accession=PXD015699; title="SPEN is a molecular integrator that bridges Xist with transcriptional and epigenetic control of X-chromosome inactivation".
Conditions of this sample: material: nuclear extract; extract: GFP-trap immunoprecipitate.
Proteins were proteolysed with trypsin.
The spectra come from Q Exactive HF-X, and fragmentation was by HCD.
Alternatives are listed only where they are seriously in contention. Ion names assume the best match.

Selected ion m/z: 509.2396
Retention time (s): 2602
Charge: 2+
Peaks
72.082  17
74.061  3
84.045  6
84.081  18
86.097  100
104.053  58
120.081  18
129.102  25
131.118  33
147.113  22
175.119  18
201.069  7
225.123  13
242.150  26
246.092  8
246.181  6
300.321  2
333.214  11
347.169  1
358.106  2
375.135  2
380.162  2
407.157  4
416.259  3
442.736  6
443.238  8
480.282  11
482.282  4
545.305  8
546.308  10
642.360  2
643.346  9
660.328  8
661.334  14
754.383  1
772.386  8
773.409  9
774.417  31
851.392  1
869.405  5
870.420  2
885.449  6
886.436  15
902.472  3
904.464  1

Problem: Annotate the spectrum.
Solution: 104.053: imm M, 129.102: y1-H2O, 147.113: y1, 84.081: imm K-NH3, 120.081: imm F, 72.082: imm V, 886.436: y7, 480.282: y4, 333.214: y3, 643.346: y5, 246.092: b2, 772.386: y6, 84.045: imm E-H2O, 246.181: y2, 869.405: y7-NH3, 407.157: NEY internal, 358.106: b3-NH3, 375.135: b3, 754.383: y6-H2O

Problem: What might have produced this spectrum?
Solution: MNEYFSVK (prob. 99%)